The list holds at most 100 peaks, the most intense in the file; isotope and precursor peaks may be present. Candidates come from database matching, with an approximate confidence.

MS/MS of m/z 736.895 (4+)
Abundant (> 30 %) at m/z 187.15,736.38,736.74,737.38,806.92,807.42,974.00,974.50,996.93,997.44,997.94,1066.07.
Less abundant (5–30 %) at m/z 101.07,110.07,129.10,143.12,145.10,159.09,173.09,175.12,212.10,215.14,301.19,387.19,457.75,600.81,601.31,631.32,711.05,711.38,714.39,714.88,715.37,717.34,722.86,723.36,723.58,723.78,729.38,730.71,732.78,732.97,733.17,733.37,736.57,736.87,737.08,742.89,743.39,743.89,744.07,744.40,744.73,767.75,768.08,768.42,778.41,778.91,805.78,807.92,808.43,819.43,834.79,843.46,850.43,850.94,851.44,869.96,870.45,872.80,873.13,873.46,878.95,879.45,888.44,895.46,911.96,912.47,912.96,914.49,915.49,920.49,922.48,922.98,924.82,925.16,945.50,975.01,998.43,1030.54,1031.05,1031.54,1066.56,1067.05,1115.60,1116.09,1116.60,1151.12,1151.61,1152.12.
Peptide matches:
* ATGVDSLAVAIGTAHGRYQGVPKLDYER (99%)
Modified residues: none; Elemental formula: C129H206N38O41; Monoisotopic mass: 2943.5203 Da; Share of listed intensity explained: 33%; Cleavages seen: 11 of 27; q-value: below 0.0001; Protein match: D-tagatose-1,6-bisphosphate aldolase subunit GatY (DEACI_0378, A0A8S0WVP0); Position in protein: 166-193; Species: Acididesulfobacillus acetoxydans; Measured neutral mass: 2943.551 Da
Interpreted peaks: 974.50: y17^2+i | 974.00: y17^2 | 1066.07: y19^2 | 1066.56: y19^2+i | 873.13: y24^3+i | 711.38: b16^2 | 768.08: y21^3+i | 1031.05: y18^2+i | 1030.54: y18^2 | 1151.61: y21^2+i | 1151.12: y21^2 | 975.01: y17^2+2i | 767.75: y21^3 | 925.16: y26^3+i | 744.40: y20^3+i | 850.94: y14-H2O^2+i | 212.10: b3-H2O | 850.43: y14-H2O^2 | 1115.60: y20^2 | 145.10: a2 | 173.09: b2 | 744.07: y20^3 | 768.42: y21^3+2i | 872.80: y24^3 | 945.50: y16^2 | 920.49: y7 | 851.44: y14-H2O^2+2i | 924.82: y26^3 | 711.05: y19^3 | 387.19: internal DSLA | 101.07: immonium Q | 744.73: y20^3+2i | 175.12: y1 | 110.07: immonium H | 1152.12: y21^2+2i

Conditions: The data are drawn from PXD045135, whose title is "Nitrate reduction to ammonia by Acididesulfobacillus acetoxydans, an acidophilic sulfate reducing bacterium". Derived from Acididesulfobacillus acetoxydans. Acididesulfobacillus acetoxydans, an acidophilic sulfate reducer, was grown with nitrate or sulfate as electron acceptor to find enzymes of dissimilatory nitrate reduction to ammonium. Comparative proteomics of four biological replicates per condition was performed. The digest was prepared with trypsin. MS/MS on Orbitrap Exploris 480, fragmentation by HCD.